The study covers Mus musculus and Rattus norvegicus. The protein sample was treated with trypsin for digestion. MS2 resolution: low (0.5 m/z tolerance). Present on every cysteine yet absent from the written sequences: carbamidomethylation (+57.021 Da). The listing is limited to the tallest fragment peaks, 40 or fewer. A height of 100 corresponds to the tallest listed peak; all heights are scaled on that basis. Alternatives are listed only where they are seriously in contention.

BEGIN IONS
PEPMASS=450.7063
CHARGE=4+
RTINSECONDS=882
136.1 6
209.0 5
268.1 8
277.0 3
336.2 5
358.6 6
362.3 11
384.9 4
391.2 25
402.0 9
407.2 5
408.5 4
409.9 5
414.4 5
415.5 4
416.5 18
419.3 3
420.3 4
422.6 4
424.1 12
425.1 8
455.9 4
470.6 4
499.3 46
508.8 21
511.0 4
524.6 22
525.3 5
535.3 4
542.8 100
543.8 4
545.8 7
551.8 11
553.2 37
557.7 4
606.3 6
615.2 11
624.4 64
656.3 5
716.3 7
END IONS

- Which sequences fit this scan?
  HAESQYSSEPDRTHR, 0.99

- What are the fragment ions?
  136.1 imm(Y); 209.0 b2; 362.3 y9 3+; 391.2 y6 2+; 402.0 b7 2+; 407.2 b4-H2O; 416.5 y10 3+; 455.9 y7 2+; 499.3 y8 2+; 542.8 y9 2+ or b14 3+; 553.2 b5; 615.2 y10-H2O 2+; 624.4 y10 2+; 716.3 b6

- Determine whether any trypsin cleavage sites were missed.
  n = 1; after R12.

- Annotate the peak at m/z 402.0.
  The peak at m/z 402.0 is assigned to b7 2+, which represents the first 7 residues (HAESQYS), charge 2+.